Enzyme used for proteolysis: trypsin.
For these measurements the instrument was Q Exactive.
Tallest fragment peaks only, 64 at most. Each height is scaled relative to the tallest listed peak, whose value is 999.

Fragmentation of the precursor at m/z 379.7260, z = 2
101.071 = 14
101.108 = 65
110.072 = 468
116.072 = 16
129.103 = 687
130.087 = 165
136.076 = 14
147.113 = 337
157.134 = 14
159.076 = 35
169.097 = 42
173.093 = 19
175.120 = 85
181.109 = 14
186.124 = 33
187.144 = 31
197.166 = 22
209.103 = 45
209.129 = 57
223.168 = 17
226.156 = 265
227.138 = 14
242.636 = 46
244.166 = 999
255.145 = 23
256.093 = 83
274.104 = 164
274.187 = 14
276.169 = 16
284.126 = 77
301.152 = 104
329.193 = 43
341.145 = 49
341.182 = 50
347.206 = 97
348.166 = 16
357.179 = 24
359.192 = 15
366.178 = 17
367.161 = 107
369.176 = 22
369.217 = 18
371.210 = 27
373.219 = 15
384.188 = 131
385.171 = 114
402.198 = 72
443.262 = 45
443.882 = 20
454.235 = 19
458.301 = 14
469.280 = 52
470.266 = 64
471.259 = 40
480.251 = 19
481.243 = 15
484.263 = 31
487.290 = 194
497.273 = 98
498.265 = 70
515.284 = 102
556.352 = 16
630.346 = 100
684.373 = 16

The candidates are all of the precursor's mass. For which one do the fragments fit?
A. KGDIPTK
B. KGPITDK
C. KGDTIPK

The answer is KGDTIPK, option C. The b and y ion matches total 5 for A, 3 for B and 8 for C.

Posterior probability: 0.99
Fragment annotation: a1+ = 101.108 | y1-H2O+ = 129.103 | y1-NH3+ = 130.087 | y1+ = 147.113 | b2-NH3+ = 169.097 | b2+ = 186.124 | y2-H2O+ = 226.156 | y2-NH3+ = 227.138 | y2+ = 244.166 | int GDT-H2O = 256.093 | int GDT = 274.104 | b3-NH3+ = 284.126 | b3+ = 301.152 | precursor-NH3++ = 371.210 | b4-H2O+ = 384.188 | b4-NH3+ = 385.171 | b4+ = 402.198 | y4+ = 458.301 | a5+ = 487.290 | b5-H2O+ = 497.273 | b5+ = 515.284 | y6+ = 630.346